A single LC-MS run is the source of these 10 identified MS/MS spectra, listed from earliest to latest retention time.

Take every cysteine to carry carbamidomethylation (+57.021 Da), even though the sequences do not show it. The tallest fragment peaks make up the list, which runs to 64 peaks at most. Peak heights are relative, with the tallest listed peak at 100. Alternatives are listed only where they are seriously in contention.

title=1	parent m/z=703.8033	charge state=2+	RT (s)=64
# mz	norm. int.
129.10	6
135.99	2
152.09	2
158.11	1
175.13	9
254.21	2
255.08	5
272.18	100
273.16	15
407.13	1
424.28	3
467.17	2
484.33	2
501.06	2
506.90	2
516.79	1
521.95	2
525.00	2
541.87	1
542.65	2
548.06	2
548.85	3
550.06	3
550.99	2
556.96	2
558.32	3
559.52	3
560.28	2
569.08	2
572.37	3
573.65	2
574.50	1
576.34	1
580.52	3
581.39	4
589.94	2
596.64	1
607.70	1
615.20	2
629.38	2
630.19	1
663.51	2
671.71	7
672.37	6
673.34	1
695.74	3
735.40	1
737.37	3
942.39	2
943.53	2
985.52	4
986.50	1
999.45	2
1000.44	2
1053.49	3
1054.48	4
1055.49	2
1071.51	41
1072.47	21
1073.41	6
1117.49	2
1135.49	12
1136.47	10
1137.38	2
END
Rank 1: EM(+15.99)RDQSQEDPR, 0.90
Fragment annotation: y1+ (175.13), y2-NH3+ (255.08), y2+ (272.18), b9-H2O+ (1117.49), b9+ (1135.49), b9+ iso1 (1136.47)

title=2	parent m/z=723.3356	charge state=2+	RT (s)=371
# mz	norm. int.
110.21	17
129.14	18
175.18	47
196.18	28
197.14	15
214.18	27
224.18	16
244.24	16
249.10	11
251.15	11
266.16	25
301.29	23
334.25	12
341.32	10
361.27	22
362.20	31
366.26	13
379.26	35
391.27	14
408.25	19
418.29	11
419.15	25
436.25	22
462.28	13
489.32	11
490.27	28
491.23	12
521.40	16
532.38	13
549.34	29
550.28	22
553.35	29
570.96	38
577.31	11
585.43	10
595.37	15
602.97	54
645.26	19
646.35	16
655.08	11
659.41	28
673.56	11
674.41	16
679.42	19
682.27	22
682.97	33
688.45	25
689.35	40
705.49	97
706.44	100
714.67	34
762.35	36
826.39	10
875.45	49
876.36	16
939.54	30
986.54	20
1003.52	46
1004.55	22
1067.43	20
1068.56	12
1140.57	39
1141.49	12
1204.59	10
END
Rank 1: QIHQLM(+15.99)ENCTR, 0.99
Fragment annotation: Imm-H (110.21), y1+ (175.18), a2+ (214.18), b2-H2O+ (224.18), b3-H2O+ (361.27), b3-NH3+ (362.20), b3+ (379.26), y3-H2O+ (418.29), y3-NH3+ (419.15), y3+ (436.25), b4-H2O+ (489.32), b4-NH3+ (490.27), b4-NH3+ iso1 (491.23), y9++ (602.97), y10++ (659.41), y5+ (679.42), p-H2O++ (714.67), y6+ (826.39), y7+ (939.54), y8+ (1067.43), y8+ iso1 (1068.56), y9+ (1204.59)

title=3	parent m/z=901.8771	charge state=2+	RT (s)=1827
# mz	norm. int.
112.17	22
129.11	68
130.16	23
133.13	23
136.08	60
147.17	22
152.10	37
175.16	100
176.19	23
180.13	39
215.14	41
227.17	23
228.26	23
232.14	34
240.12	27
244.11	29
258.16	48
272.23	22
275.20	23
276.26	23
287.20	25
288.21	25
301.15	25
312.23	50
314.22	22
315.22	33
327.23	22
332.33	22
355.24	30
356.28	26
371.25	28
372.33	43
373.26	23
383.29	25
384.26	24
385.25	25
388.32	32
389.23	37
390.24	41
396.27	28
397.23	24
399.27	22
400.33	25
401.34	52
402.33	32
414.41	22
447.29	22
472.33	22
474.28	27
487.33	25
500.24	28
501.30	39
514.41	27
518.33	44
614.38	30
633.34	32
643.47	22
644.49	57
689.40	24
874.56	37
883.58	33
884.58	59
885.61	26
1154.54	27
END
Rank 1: ACCGSLGYAMVDADNAK, 0.90
Fragment annotation: y1-H2O+ (129.11), Imm-Y (136.08), y1+ (147.17), b2+ (232.14), y3-H2O+ (314.22), y3+ (332.33), y4+ (447.29), y5-H2O+ (500.24), y5+ (518.33), y6+ (633.34), y11+ (1154.54)

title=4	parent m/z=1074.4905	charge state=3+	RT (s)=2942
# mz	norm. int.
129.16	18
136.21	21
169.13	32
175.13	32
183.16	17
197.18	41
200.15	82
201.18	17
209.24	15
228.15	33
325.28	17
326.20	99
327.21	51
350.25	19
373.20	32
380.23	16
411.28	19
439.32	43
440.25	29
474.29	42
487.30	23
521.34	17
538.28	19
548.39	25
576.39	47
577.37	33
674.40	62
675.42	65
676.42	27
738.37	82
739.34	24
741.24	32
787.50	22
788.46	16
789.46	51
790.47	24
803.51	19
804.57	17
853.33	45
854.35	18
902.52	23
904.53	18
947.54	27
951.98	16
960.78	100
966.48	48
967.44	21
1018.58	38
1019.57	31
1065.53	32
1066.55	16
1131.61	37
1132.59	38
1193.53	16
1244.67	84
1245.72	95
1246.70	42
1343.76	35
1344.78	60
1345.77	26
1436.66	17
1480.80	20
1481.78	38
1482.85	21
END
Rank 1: KTSAVNWCPNDQTVLANEQVIDGCCWR, 0.90
Fragment annotation: y1+ (175.13), b8++ (474.29), b5+ (487.30), y3+ (521.34), y5+ (738.37), y5+ iso1 (739.34), b7+ (787.50), y6+ (853.33), y6+ iso1 (854.35), b8+ (947.54), y7+ (966.48), y7+ iso1 (967.44), y8+ (1065.53), y8+ iso1 (1066.55), y9+ (1193.53), y11+ (1436.66)

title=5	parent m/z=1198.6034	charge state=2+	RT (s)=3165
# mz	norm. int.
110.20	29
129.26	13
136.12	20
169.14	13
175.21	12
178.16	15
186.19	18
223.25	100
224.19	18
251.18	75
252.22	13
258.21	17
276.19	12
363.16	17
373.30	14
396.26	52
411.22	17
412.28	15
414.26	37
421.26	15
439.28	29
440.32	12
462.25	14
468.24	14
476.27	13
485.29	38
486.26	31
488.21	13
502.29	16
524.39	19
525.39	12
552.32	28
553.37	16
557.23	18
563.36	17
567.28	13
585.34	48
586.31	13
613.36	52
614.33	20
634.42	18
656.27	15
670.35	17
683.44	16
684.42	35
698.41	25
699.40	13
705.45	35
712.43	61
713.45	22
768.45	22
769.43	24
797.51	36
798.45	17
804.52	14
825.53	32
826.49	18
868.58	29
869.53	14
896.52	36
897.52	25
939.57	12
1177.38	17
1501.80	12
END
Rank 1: SLTHLMMMSDVTPIYFRPTR, 0.90
Fragment annotation: Imm-H (110.20), Imm-Y (136.12), y1+ (175.21), y2-H2O+ (258.21), y2+ (276.19), y3+ (373.30), a4+ (411.22), b4-H2O+ (421.26), b4+ (439.28), a5+ (524.39), b5+ (552.32), b6+ (683.44)

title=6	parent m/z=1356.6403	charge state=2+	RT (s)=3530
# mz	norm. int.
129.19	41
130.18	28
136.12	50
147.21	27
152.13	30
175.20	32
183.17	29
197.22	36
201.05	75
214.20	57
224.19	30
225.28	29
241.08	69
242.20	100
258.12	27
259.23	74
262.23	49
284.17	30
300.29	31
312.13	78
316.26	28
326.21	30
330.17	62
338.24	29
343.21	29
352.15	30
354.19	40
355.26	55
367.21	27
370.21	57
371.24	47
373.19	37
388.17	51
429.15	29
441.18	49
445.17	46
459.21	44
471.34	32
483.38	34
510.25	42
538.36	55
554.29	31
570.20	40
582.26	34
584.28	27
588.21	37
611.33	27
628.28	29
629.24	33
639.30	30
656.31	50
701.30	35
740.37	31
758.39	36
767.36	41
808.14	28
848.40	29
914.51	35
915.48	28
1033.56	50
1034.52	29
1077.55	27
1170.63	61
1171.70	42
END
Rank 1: EAEEELGIAGVPFAEHGQFYFEDK, 0.90
Fragment annotation: y1-H2O+ (129.19), Imm-Y (136.12), y1+ (147.21), b2-H2O+ (183.17), b2+ (201.05), y2+ (262.23), b3+ (330.17), b4+ (459.21), y4+ (538.36), b5+ (588.21), y5+ or b6+ (701.30), b7-H2O+ (740.37), b7+ (758.39), y13++ (808.14), y6+ (848.40), y8+ (1033.56), y8+ iso1 (1034.52), y9+ (1170.63), y9+ iso1 (1171.70)

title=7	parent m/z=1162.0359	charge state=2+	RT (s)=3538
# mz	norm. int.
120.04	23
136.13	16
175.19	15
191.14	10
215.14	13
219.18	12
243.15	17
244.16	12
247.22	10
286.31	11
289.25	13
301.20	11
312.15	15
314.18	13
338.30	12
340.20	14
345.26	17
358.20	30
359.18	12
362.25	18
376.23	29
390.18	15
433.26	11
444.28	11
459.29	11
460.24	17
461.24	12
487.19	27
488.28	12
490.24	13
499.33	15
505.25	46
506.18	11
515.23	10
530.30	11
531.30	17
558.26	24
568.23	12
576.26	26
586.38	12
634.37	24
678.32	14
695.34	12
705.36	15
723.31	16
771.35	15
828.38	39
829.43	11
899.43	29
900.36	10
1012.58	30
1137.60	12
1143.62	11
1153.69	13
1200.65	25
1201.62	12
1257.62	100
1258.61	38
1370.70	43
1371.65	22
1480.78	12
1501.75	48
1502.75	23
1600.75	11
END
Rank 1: AFGGGADFVMLGGMLAGHEESGGR, 0.99
Fragment annotation: Imm-F (120.04), y1+ (175.19), a2+ (191.14), y2-NH3+ (215.14), b2+ (219.18), y3+ (289.25), y4-H2O+ (358.20), a5+ (362.25), y4+ (376.23), b5+ (390.18), a6+ (433.26), b6+ (461.24), y5-H2O+ (487.19), y5+ (505.25), y5+ iso1 (506.18), b7-H2O+ (558.26), b7+ (576.26), y6+ (634.37), a8+ (695.34), b8-H2O+ (705.36), b8+ (723.31), y7+ (771.35), y8+ (828.38), y8+ iso1 (829.43), y9+ (899.43), y9+ iso1 (900.36), y10+ (1012.58), y11+ (1143.62), y12+ (1200.65), y12+ iso1 (1201.62), y13+ (1257.62), y13+ iso1 (1258.61), y14+ (1370.70), y14+ iso1 (1371.65), y15+ (1501.75), y15+ iso1 (1502.75), y16+ (1600.75)

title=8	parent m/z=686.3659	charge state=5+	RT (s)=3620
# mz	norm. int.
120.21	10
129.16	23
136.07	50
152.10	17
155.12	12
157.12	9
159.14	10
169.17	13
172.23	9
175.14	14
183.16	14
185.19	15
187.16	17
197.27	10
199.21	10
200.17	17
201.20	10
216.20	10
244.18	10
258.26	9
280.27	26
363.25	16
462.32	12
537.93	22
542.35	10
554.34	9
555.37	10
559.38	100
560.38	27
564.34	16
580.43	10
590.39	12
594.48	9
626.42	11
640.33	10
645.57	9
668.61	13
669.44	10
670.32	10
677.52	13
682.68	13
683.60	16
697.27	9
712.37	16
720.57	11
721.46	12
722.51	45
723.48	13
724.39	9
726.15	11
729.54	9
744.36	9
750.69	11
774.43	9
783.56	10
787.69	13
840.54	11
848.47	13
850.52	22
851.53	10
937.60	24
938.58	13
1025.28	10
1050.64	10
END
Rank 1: QAGEGEAVKVDLNRPMKEILAQLSQYPVSTR, 0.90
Fragment annotation: Imm-Y (136.07), y1-H2O+ (157.12), a2+ (172.23), y1+ (175.14), b2-NH3+ (183.16), b2+ (200.17), y2-H2O+ (258.26), y5++ (280.27), y3+ (363.25), y4+ (462.32), y5-NH3+ (542.35), y5+ (559.38), y5+ iso1 (560.38), y6+ (722.51), y6+ iso1 (723.48), b16++ (848.47), y7+ (850.52), y7+ iso1 (851.53), y8+ (937.60), y8+ iso1 (938.58), y9+ (1050.64)

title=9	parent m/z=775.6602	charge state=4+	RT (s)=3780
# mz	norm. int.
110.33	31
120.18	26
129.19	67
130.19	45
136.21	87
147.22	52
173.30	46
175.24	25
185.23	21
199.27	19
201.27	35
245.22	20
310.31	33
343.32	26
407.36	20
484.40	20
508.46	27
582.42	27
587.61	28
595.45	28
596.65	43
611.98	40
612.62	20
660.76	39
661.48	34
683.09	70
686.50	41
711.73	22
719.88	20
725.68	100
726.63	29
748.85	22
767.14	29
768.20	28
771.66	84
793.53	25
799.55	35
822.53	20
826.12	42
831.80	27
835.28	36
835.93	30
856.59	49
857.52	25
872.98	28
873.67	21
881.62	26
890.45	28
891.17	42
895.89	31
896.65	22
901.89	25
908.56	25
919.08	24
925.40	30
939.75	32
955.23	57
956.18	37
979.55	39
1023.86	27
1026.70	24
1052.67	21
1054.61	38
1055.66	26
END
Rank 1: GERPFVLGPTHEEVITDLIRNELSSYK, 0.99
Fragment annotation: Imm-H (110.33), Imm-F (120.18), y1-H2O+ (129.19), Imm-Y (136.21), y1+ (147.22), y3++ (199.27), y2+ (310.31), b3+ (343.32), y4+ (484.40), b11++ (596.65), y10++ (611.98), y17+++ (683.09), b6+ (686.50), b13++ (725.68), b7+ (799.55), y7-H2O+ or b15-H2O++ (822.53), y14++ (826.12), b15++ (831.80), b22+++ (835.28), b8+ (856.59), b8+ iso1 (857.52), b23+++ or b16-H2O++ (872.98), y15++ (890.45), b17++ (939.75), y16++ (955.23), y17++ (1023.86), a10+ (1026.70), b19++ (1052.67), b10+ (1054.61), b10+ iso1 (1055.66)

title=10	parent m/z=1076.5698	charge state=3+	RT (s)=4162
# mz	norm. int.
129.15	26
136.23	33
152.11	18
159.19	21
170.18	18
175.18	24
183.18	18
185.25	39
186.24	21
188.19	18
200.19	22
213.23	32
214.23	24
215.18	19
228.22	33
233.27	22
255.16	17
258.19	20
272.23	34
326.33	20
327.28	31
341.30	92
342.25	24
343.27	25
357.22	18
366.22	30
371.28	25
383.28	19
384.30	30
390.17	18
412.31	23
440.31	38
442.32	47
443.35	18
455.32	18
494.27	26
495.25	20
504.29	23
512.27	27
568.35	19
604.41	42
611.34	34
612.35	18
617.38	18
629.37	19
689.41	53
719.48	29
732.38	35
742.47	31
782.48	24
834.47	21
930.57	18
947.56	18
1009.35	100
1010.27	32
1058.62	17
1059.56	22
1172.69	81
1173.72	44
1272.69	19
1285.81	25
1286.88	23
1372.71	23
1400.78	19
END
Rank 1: EGGGTQVLVLTGVPYENLDLPKLDDLSTGAR, 0.90
Fragment annotation: Imm-Y (136.23), y3++ (152.11), a2+ (159.19), y1+ (175.18), y2-H2O+ (228.22), b5-H2O+ (384.30), b6-H2O+ (512.27), y6+ (604.41), b7-H2O+ (611.34), b7+ (629.37), y7+ (719.48), b8+ (742.47), y8+ (834.47), y9-NH3+ (930.57), y9+ (947.56), y18++ (1009.35), y19++ or y10-NH3+ (1058.62), y11+ (1172.69), y11+ iso1 (1173.72), y12+ (1285.81), y12+ iso1 (1286.88), y13+ (1400.78)

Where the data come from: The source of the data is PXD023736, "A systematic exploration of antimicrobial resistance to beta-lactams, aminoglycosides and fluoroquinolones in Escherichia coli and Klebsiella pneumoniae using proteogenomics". Sample origin: Escherichia coli. Conditions of this sample: material: cell pellet; medium: Mueller-Hinton II broth; time: overnight culture. Cleaved with trypsin. Run on Orbitrap Fusion Lumos, fragmented with HCD. Fragments were measured at unit resolution, so match them within 0.5 m/z.